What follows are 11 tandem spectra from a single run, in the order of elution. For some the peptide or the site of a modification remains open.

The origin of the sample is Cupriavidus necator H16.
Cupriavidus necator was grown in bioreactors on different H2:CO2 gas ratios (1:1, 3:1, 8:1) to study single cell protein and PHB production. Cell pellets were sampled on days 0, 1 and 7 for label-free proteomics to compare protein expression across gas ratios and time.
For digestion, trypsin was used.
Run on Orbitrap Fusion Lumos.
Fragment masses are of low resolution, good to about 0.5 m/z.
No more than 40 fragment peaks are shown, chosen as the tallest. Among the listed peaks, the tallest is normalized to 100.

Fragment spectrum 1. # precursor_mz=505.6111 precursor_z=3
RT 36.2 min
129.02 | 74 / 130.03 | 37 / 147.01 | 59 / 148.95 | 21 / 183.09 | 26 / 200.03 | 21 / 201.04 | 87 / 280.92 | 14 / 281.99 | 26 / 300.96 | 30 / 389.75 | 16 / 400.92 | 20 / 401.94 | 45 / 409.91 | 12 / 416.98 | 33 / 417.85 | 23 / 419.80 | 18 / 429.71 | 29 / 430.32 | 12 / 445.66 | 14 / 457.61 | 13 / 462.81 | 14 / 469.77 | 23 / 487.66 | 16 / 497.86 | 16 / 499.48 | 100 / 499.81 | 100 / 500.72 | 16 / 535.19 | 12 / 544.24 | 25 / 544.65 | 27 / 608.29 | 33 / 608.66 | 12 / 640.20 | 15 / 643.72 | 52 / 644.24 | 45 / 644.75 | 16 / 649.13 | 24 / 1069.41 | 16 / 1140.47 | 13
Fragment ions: [(147.01, "y1"), (544.65, "y10^2+"), (608.29, "y11^2+"), (643.72, "y12^2+"), (429.71, "y12^3+"), (462.81, "y13^3+"), (409.91, "b11^3+"), (129.02, "y1-H2O"), (200.03, "y2-H2O"), (497.86, "b9-H2O^2+"), (201.04, "a2"), (499.48, "precursor-H2O^3+")]
Top candidate: EVAKSDRPELTAAK
Assignment confidence: 0.99
Not ruled out: none close
Precursor error: +1.0 ppm
Explained intensity: 43%
Protein: Electron transfer flavoprotein subunit alpha (fixB, Q0KDF9)
Residues: 182-195

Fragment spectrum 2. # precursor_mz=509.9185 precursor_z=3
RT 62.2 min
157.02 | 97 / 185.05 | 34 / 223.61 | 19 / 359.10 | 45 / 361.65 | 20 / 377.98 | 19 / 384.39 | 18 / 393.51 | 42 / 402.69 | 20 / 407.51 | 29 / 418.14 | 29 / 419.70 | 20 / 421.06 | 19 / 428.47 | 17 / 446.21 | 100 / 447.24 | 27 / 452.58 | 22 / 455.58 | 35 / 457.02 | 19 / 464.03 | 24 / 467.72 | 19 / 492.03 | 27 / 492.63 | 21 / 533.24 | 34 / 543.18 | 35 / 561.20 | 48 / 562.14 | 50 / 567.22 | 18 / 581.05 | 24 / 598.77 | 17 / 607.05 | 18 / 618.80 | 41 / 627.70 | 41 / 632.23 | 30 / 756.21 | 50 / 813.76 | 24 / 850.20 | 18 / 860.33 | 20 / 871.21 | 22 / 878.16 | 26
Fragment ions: [(359.10, "y3"), (446.21, "y4"), (223.61, "y4^2+"), (561.20, "y5"), (632.23, "y6"), (418.14, "y8^2+"), (607.05, "b5"), (157.02, "y1-H2O"), (447.24, "y4 13C")]
Top candidate: ELNHLSDSADSAIR
Assignment confidence: 0.90
Not ruled out: none close
Precursor error: +0.8 ppm
Explained intensity: 33%
Protein: DUF883 domain-containing protein (H16_A0157, Q0KFB2)
Residues: 11-24

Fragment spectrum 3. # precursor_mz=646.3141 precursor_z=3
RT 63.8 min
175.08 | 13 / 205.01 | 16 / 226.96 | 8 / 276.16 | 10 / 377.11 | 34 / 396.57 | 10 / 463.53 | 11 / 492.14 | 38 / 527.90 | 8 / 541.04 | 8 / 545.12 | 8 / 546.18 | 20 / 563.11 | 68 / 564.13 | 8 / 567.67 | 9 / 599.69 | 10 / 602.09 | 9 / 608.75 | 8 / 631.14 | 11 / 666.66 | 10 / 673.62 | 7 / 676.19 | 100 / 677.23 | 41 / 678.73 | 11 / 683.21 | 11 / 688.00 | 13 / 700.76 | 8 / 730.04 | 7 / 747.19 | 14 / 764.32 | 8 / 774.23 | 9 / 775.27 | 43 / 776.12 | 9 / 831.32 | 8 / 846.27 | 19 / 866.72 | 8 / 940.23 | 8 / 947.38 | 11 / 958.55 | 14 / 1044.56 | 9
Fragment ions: [(175.08, "y1"), (377.11, "y3"), (492.14, "y4"), (563.11, "y5"), (676.19, "y6"), (775.27, "y7"), (846.27, "y8"), (947.38, "y9"), (774.23, "y14^2+"), (831.32, "y15^2+"), (866.72, "y16^2+"), (940.23, "y17^2+"), (205.01, "b2"), (276.16, "b3"), (747.19, "b7"), (546.18, "b10^2+"), (631.14, "b12^2+"), (688.00, "b13^2+"), (545.12, "y5-H2O"), (700.76, "y13-H2O^2+"), (678.73, "b13-H2O^2+"), (564.13, "y5 13C"), (677.23, "y6 13C"), (776.12, "y7 13C")]
Top candidate: GM(ox)ADKLDKDTAVLADSDR
Assignment confidence: 0.99
Not ruled out: none close
Precursor error: -0.2 ppm
Explained intensity: 78%
Protein: Hypothetical outer membrane protein (H16_A2046, Q0KA25)
Residues: 76-93

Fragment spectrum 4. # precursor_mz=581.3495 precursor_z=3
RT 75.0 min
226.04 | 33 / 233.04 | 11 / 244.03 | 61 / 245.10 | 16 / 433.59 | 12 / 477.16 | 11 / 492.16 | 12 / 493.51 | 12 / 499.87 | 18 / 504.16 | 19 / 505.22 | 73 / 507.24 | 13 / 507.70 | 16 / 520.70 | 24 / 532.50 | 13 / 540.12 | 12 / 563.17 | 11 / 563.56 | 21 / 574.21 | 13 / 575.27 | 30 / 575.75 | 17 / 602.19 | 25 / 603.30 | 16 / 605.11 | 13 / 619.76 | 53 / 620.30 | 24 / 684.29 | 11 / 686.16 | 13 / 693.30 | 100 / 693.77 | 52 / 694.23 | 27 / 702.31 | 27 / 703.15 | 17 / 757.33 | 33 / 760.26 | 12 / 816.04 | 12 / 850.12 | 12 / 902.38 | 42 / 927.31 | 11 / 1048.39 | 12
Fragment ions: [(244.03, "y2"), (574.21, "y5"), (702.31, "y7"), (619.76, "y12^2+"), (693.30, "y13^2+"), (757.33, "y14^2+"), (505.22, "y14^3+"), (504.16, "b4"), (927.31, "b8"), (520.70, "b9^2+"), (686.16, "b13^2+"), (226.04, "y2-H2O"), (684.29, "y7-H2O or y13-H2O^2+"), (575.27, "precursor-H2O^3+")]
Top candidate: LDKFGRPLLGATTKPK
Assignment confidence: 0.99
Not ruled out: none close
Precursor error: +0.9 ppm
Explained intensity: 52%

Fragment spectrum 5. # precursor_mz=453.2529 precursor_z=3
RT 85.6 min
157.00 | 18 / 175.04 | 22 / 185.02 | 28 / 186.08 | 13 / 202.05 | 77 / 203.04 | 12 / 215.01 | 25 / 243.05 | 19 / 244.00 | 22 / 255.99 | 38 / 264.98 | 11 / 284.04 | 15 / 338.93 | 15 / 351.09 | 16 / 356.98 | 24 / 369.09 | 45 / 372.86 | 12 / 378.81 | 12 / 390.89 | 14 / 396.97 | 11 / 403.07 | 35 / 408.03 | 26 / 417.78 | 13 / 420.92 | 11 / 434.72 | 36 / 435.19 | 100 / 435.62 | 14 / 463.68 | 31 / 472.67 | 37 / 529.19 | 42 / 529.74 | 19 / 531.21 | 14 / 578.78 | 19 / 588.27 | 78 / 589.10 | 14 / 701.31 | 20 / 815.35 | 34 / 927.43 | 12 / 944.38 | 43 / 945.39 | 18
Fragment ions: [(175.04, "y1"), (403.07, "y3"), (531.21, "y4"), (588.27, "y5"), (701.31, "y6"), (351.09, "y6^2+"), (815.35, "y7"), (408.03, "y7^2+"), (944.38, "y8"), (472.67, "y8^2+"), (529.19, "y9^2+"), (578.78, "y10^2+"), (157.00, "y1-H2O"), (185.02, "b2-NH3"), (284.04, "b3-NH3"), (202.05, "b2 or y3^2+"), (927.43, "y8-NH3 or a9"), (589.10, "y5 13C"), (945.39, "y8 13C")]
Top candidate: SNVIENLGKLDR
Assignment confidence: 0.99
Not ruled out: none close
Precursor error: +0.5 ppm
Explained intensity: 53%
Protein: Trigger factor (tig, Q0KBK5)
Residues: 2-13

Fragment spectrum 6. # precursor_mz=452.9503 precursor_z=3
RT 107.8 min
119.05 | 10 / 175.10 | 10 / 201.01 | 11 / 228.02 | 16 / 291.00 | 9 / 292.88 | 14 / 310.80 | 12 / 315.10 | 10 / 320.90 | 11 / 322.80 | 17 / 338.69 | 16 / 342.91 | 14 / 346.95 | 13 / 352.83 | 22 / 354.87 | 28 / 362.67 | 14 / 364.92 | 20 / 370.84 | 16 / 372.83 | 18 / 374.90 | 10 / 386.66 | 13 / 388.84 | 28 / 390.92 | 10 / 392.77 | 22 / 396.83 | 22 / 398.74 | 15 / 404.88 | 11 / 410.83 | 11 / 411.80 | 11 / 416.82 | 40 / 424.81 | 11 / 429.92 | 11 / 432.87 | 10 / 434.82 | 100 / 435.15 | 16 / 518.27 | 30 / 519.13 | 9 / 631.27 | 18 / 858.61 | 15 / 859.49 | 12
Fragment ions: [(175.10, "y1"), (518.27, "y4"), (631.27, "y5"), (858.61, "y7"), (429.92, "y7^2+"), (228.02, "b2"), (354.87, "b7-H2O^2+"), (519.13, "y4 13C")]
Top candidate: LNATVVKLPFVR
Assignment confidence: 0.90
Not ruled out: none close
Precursor error: +0.1 ppm
Explained intensity: 19%
Protein: Aminomethyltransferase (gcvT, Q0K5P5)
Residues: 357-368

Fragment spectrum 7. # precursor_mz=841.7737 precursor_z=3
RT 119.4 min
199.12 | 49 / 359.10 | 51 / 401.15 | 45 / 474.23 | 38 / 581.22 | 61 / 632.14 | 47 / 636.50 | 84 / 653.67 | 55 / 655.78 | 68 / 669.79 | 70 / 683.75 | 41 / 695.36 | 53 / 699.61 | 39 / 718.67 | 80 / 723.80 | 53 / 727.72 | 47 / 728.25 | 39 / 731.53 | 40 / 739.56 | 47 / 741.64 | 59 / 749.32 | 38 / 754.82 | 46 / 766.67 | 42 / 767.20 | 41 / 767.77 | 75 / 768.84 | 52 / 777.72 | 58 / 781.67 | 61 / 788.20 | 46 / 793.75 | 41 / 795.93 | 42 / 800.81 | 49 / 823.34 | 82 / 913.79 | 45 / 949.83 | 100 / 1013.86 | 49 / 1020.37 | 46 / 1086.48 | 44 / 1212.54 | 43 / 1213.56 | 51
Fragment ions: [(632.14, "y5"), (727.72, "y13^2+"), (913.79, "y17^2+"), (949.83, "y18^2+"), (1013.86, "y19^2+"), (683.75, "b14^2+")]
Top candidate: LAQAIEAEGADLAIPVTLDEDGRR
Assignment confidence: 0.60
Not ruled out: none close

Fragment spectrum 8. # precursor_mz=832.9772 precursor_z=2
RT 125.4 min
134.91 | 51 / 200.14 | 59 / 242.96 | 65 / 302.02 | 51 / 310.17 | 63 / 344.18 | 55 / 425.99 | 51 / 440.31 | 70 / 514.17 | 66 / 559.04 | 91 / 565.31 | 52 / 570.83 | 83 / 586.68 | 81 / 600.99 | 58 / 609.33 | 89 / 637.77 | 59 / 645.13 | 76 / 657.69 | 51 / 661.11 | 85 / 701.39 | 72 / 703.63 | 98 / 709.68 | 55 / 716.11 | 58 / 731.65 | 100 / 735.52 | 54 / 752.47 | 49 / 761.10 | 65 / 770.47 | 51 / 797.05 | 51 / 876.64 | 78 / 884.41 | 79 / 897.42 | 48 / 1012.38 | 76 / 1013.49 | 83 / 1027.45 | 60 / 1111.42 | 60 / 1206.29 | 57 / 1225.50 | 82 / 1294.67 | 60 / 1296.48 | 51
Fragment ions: [(770.47, "y8"), (1012.38, "y10"), (1111.42, "y11"), (242.96, "b2"), (344.18, "b3")]
Top candidate: IETPLVELDAPVIAGK
Assignment confidence: 0.90
Not ruled out: none close
Precursor error: +0.1 ppm
Explained intensity: 12%
Protein: Uracil phosphoribosyltransferase (upp, Q0KD57)
Residues: 61-76

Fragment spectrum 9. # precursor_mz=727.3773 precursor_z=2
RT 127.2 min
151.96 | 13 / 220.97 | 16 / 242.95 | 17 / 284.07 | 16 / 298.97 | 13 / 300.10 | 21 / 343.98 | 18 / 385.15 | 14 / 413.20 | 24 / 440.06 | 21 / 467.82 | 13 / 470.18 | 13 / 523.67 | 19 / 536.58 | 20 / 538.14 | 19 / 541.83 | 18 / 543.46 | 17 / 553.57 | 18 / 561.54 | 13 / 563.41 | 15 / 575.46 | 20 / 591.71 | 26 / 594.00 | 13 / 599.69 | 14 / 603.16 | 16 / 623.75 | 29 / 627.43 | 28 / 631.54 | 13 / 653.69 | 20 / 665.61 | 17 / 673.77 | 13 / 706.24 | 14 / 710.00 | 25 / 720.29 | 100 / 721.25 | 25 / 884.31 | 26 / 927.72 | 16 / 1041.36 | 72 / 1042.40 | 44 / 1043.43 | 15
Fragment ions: [(720.29, "y6"), (1041.36, "y9"), (284.07, "b3"), (413.20, "b4"), (470.18, "b5"), (385.15, "a4"), (721.25, "y6 13C"), (1042.40, "y9 13C")]
Top candidate: IGLEGTYPPFGFR
Assignment confidence: 0.90
Not ruled out: none close
Precursor error: -0.1 ppm
Explained intensity: 35%
Protein: ABC-type transporter, periplasmic component: PAAT family (H16_A0772, Q0KDK2)
Residues: 45-57

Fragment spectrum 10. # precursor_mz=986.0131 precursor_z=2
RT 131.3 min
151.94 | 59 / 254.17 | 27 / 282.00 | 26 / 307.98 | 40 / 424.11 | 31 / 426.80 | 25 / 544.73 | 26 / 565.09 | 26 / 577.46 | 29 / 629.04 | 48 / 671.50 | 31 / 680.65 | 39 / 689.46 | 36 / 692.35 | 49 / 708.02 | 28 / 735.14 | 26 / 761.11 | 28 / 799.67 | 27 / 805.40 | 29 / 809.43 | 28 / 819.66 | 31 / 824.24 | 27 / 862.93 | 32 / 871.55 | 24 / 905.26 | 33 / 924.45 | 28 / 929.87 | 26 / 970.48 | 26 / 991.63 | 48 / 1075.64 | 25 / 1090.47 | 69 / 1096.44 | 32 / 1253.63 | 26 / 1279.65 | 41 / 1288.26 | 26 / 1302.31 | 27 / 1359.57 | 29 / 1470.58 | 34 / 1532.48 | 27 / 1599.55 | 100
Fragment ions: [(692.35, "y6"), (805.40, "y7"), (1090.47, "y10"), (1279.65, "b13"), (254.17, "b3-NH3")]
Top candidate: VNGTPLALDGEVLPFADSR
Assignment confidence: 0.60
Not ruled out: none close

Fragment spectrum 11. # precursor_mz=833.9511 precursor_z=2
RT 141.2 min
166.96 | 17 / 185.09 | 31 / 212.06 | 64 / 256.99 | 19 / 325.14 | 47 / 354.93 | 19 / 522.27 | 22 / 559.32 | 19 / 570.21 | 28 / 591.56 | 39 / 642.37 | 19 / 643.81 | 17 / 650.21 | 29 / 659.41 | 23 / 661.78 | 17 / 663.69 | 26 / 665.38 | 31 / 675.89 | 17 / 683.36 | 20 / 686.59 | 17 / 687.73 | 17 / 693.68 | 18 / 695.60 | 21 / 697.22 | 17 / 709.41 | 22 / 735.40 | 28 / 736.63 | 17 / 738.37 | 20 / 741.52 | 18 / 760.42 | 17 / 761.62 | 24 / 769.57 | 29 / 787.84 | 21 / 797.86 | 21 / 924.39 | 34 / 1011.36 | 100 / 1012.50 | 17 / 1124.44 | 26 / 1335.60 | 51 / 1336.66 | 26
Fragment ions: [(924.39, "y8"), (1011.36, "y9"), (1124.44, "y10"), (1335.60, "y12"), (185.09, "b2"), (659.41, "y12-H2O^2+"), (166.96, "b2-H2O"), (1012.50, "y9 13C"), (1336.66, "y12 13C")]
Top candidate: LAFPNISTGIYAFPR
Assignment confidence: 0.90
Not ruled out: none close
Precursor error: -0.1 ppm
Explained intensity: 31%